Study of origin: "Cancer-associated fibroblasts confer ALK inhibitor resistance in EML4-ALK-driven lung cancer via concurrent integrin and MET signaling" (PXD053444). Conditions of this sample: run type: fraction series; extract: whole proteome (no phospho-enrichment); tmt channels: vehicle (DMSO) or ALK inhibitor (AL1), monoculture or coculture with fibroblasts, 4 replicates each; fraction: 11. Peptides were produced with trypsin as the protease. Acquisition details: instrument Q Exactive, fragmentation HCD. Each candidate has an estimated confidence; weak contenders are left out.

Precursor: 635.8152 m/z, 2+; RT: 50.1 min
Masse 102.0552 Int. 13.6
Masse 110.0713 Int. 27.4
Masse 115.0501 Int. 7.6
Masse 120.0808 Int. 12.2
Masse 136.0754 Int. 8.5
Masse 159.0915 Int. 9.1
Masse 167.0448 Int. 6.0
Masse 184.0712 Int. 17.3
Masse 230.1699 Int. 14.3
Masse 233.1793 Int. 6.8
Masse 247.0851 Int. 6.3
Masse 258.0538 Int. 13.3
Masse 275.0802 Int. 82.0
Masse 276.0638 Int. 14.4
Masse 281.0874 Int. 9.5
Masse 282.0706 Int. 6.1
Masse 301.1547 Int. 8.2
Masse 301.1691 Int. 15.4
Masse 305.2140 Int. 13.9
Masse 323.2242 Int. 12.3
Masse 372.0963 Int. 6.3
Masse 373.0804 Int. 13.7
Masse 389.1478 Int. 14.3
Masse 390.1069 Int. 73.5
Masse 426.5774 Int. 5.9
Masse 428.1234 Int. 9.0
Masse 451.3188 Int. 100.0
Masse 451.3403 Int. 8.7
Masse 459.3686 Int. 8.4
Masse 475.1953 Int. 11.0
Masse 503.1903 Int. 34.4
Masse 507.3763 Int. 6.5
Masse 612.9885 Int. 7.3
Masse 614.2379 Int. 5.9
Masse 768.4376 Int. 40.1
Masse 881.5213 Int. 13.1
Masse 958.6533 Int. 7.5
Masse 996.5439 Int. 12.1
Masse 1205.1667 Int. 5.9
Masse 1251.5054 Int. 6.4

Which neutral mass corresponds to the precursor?
1269.616 Da, where the mass equals 2 times (m/z − 1.00728).

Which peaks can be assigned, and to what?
{"451.3188": "y1", "768.4376": "y3", "881.5213": "y4", "996.5439": "y5", "275.0802": "b2", "390.1069": "b3", "503.1903": "b4", "258.0538": "b2-NH3", "372.0963": "b3-H2O", "373.0804": "b3-NH3", "247.0851": "a2", "475.1953": "a4", "276.0638": "internal-C(+57.02)D", "389.1478": "internal-C(+57.02)DL", "159.0915": "imm(W)", "305.2140": "cleaved tag"}

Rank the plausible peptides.
  NC(+57.02)DLMWK(+304.21) (90%)